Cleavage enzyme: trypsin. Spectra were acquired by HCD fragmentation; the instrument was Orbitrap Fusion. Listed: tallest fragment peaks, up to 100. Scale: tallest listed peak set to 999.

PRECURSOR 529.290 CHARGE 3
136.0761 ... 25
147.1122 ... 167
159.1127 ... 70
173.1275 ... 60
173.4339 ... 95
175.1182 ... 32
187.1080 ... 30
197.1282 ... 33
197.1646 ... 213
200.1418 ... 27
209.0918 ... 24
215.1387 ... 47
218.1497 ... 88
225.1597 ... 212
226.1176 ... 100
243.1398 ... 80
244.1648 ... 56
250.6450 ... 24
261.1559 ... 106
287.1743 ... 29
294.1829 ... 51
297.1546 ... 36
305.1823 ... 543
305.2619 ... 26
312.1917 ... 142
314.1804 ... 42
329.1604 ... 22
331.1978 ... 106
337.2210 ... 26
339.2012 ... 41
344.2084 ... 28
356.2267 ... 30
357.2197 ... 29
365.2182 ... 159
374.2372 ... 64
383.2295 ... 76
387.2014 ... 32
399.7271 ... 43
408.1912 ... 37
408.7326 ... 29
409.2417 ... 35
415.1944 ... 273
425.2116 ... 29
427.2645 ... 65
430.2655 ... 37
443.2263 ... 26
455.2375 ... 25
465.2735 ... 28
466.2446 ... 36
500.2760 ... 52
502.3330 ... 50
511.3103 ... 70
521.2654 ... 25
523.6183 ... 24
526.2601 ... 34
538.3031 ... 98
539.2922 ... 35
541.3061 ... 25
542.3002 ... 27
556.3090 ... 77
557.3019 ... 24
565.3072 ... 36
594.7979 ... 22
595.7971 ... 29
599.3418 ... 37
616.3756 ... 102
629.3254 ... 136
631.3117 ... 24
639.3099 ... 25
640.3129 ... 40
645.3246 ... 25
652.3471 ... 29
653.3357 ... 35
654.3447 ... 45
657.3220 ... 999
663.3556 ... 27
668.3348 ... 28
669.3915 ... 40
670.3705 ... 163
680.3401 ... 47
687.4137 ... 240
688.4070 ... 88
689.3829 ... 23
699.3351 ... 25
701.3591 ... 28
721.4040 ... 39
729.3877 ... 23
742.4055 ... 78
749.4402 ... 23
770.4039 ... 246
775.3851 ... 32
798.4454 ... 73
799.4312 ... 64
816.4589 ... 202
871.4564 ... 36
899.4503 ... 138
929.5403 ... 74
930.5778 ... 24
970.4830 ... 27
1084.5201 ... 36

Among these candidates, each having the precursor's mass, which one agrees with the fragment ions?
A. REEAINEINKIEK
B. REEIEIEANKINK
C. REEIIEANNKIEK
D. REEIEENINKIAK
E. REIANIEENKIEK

B: REEIEIEANKINK. The b and y ion matches total 2 for A, 19 for B, 5 for C, 7 for D and 1 for E.

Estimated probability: 99%
Peak labels: y1 (147.1122); y2 (261.1559); ANK internal (314.1804); b5(2+) (329.1604); y6(2+) (344.2084); y3-H2O (356.2267); y3 (374.2372); a3 (387.2014); y7-H2O(2+) (399.7271); y7(2+) (408.7326); b3 (415.1944); ANKI internal (427.2645); EANK internal (443.2263); y8(2+) (465.2735); y4 (502.3330); p-NH3(3+) (523.6183); y5-NH3 (599.3418); y5 (616.3756); a5 (629.3254); b5-H2O (639.3099); b11-H2O(2+) (654.3447); b5 (657.3220); b11(2+) (663.3556); y6 (687.4137); a6 (742.4055); b6 (770.4039); y7-H2O (798.4454); y7-NH3 (799.4312); y7 (816.4589); a7 (871.4564); b7 (899.4503); y8 (929.5403); b8 (970.4830); b9 (1084.5201)